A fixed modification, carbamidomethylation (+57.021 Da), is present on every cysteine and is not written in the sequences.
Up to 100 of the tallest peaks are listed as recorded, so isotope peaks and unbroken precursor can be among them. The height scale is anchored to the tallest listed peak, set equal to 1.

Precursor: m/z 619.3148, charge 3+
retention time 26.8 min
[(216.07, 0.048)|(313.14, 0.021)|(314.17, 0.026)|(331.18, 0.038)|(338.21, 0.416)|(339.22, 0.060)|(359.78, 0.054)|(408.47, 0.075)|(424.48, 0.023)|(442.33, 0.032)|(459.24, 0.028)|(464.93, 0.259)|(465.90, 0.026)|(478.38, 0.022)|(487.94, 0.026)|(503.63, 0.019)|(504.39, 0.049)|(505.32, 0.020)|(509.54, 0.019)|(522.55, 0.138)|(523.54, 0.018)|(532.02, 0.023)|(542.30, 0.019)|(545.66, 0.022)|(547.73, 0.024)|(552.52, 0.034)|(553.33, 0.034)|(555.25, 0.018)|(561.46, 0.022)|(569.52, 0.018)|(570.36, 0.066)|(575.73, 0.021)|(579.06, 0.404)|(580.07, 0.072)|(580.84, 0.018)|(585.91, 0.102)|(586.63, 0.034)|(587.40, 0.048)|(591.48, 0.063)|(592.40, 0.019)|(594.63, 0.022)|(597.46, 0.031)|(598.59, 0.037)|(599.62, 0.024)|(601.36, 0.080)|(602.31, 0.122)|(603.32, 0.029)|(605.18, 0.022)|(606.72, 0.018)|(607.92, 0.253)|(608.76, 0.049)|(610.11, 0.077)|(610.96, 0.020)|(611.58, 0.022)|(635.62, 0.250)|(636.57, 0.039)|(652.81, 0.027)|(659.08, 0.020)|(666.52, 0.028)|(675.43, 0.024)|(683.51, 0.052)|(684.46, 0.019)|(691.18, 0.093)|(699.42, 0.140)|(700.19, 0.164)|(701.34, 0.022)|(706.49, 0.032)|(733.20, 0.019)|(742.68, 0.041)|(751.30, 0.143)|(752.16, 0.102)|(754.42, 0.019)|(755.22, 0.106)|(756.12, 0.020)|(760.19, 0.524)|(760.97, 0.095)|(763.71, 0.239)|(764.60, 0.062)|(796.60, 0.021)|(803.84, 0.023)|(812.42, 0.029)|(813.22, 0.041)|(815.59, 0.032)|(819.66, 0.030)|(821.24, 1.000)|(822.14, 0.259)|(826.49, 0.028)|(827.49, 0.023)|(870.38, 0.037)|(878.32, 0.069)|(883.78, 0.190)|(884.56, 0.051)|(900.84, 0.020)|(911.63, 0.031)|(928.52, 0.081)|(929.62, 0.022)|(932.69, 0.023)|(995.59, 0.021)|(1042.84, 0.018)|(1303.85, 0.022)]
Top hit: TNDQQILDLPHKDYR
ID confidence: 0.99
Other possibilities: none close
Modifications: none
Chemical formula: C80H126N24O27
Precursor mass error: +0.1 ppm
Matched intensity: 51%
Bonds covered: 8 of 14
Protein: Glyceraldehyde-3-phosphate dehydrogenase 1 (gapA, P09124)
Residues: 182-196
Observed mass: 1854.923 Da
Termini: one end was not made by the enzyme
Fragment assignments: 216.07 is b2, 313.14 is b3-18, 331.18 is b3, 338.21 is y2, 459.24 is b4, 464.93 is y7^2+ or b8^2+, 522.55 is y8^2+, 579.06 is y9^2+, 585.91 is y14^3+, 587.40 is b5, 635.62 is y10^2+, 699.42 is y11^2+, 751.30 is b13-18^2+ or b13-17^2+, 760.19 is b13^2+, 763.71 is y12^2+, 821.24 is y13^2+, 928.52 is y7 or b8

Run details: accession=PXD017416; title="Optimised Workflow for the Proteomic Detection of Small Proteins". The material is from Bacillus subtilis subsp. subtilis str. 168. The sample: strain: 168 trp+; material: cells (intracellular proteins); extract: Arg-C digest; method: LTQ Orbitrap Elite, CID. Fragmentation | CID. Expect fragment mass errors of up to 0.5 m/z.